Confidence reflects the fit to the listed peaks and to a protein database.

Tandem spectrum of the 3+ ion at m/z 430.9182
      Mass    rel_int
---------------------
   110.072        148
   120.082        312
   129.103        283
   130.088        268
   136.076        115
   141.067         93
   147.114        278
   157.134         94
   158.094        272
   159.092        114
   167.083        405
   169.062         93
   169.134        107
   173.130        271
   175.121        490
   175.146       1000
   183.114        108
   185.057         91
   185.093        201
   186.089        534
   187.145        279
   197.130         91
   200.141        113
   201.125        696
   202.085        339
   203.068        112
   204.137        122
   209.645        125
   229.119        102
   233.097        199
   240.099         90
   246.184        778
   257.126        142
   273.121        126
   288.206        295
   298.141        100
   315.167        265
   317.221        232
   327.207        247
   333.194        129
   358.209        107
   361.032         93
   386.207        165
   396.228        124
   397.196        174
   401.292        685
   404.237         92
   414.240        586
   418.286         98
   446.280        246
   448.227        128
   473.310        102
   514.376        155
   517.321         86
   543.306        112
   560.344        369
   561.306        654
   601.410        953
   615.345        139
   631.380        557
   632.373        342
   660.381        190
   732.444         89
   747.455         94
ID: KGFIDVASNLVK, probability 90%
Calculated mass: 1289.7343 Da
Share of listed intensity explained: 37%
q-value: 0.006
Order not shown by the fragments: K1-F3, N9-L10
Peak labels:
y_2	246.184
b_5	561.306
y_8-H2O²⁺	414.240
y_6	631.380
y_5	560.344
F immonium	120.082
y_1-H2O	129.103
y_1	147.114
b_3-H2O²⁺	158.094
y_1-NH3	130.088
internal SNL	315.167
internal NLV	327.207
b_4	446.280
b_6	660.381
internal ASNL	386.207
b_3	333.194
internal ASN	273.121
y_4	473.310
a_4	418.286

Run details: enzyme=trypsin. Fragmentation by HCD; spectra measured on Orbitrap Fusion Lumos.